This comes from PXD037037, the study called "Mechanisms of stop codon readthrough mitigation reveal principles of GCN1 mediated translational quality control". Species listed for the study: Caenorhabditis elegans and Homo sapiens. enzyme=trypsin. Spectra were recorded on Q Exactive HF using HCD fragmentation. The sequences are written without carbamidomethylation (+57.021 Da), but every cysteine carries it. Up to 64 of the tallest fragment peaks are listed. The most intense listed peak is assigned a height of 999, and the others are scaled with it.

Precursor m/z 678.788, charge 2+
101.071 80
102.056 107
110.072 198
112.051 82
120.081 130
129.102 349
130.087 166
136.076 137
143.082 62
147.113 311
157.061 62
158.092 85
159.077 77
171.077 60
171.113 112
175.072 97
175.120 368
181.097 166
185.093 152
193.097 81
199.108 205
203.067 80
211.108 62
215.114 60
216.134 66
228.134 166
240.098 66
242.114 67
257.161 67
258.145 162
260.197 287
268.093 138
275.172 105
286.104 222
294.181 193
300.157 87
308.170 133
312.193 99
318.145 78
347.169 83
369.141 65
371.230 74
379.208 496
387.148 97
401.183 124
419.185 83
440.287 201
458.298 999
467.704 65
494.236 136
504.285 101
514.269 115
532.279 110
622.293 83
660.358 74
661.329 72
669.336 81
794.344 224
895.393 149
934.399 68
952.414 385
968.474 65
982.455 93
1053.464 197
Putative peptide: DSTTGTDGGAFGDR, probability 99%
Chemical formula: C53H81N17O25
Bond coverage: 9 of 13
Source protein: Rootletin-like coiled-coil domain-containing protein (lfi-1, A0A5E4LWV7)
Protein positions: 1055-1068
Taxon: Caenorhabditis elegans
Neutral mass: 1355.561 Da
Residues whose order the peaks leave open: D1-S2, D7-G8, G9-A10, G12-D13
Interpreted peaks: 175.12: y1, 347.17: y3, 494.24: y4, 622.29: y6, 794.34: y8, 895.39: y9, 952.41: y10, 1053.46: y11, 203.07: b2, 158.09: y1-NH3, 934.40: y10-H2O, 467.70: y10-H2O 2+, 286.10: b3-H2O, 387.15: b4-H2O, 175.07: a2, 120.08: imm. F